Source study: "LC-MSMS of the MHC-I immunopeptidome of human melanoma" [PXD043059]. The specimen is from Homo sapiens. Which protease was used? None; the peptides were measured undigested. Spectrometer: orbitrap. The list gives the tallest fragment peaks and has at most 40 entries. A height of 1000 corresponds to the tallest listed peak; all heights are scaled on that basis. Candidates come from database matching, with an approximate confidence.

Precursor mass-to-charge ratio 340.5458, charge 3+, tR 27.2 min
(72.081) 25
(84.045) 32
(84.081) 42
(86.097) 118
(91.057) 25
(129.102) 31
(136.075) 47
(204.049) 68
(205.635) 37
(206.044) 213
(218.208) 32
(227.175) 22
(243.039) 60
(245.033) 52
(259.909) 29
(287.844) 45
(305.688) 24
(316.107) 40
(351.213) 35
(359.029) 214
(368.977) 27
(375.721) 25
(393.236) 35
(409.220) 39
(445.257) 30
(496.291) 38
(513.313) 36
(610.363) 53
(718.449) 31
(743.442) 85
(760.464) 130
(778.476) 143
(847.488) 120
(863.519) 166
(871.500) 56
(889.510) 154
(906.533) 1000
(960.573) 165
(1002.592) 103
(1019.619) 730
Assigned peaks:
mz,ion
84.045,imm Q-NH3
86.097,imm L/I
205.635,b_3^2
305.688,y_5^2
393.236,b_3-NH3
496.291,y_4-NH3
513.313,y_4
610.363,y_5
743.442,b_6-NH3
760.464,b_6
863.519,y_7
871.500,b_7-NH3
1019.619,precursor
Peptide candidates: {"RPRPPRQL": "very high, 98%"}
Modified residues: none
Chemical formula: C44H78N18O10
Calculated mass: 1018.6148 Da
Error: +0.7 ppm
Matched intensity: 35%
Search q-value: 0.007
Protein match: Heterogeneous nuclear ribonucleoprotein D-like (HNRNPDL, O14979)
Protein's organism: Homo sapiens